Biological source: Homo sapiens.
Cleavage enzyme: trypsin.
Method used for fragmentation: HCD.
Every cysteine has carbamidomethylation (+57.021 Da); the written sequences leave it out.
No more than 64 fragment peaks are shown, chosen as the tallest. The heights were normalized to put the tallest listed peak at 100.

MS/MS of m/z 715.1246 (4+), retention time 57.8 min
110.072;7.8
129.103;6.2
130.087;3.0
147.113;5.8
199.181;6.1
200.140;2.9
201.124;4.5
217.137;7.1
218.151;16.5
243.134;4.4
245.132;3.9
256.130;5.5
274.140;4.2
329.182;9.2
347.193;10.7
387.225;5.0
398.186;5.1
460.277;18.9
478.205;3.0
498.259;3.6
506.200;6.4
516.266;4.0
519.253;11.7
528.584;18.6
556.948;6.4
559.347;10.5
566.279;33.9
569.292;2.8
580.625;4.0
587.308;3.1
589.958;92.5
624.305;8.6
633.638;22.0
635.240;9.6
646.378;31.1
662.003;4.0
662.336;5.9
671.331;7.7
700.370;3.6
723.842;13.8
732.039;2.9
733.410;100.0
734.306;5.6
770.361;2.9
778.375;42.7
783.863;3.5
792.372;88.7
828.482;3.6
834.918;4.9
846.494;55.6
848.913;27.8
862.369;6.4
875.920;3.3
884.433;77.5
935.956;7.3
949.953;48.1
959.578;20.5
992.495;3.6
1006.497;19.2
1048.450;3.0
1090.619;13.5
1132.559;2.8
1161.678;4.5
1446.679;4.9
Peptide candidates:
#1 [Gln->pyro-Glu]-QQEHEVQWLREHLAMLLSSVLEAK (prob. 0.99)
Elemental formula: C127H201N35O38S
Mass error: +3.5 ppm
Share of listed intensity explained: 86%
Source protein: TNF receptor-associated factor 2 (TRAF2, Q12933)
Position in protein: 232-255
Species: Homo sapiens
Observed mass: 2856.469 Da
Interpreted peaks: {"immonium H": 110.072, "y1-H2O": 129.103, "y1-NH3": 130.087, "y1": 147.113, "y2-H2O": 200.140, "y2-NH3": 201.124, "int ML-CO": 217.137, "y2": 218.151, "int LE": 243.134, "int ML": 245.132, "int SSV-H2O": 256.130, "int SSV": 274.140, "y3-H2O": 329.182, "y3": 347.193, "int LSSV": 387.225, "y4": 460.277, "a4": 478.205, "b4": 506.200, "b12^3": 528.584, "y5": 559.347, "b13^3": 566.279, "b14^3": 589.958, "b15^3": 633.638, "b5": 635.240, "y6": 646.378, "b16^3": 671.331, "b11^2": 723.842, "y7": 733.410, "b6": 734.306, "b12-NH3^2": 783.863, "b12^2": 792.372, "y8-H2O": 828.482, "y8": 846.494, "b13^2": 848.913, "b7": 862.369, "b14-NH3^2": 875.920, "b14^2": 884.433, "b15^2": 949.953, "y9": 959.578, "b16^2": 1006.497, "b8": 1048.450, "y10": 1090.619, "b11": 1446.679}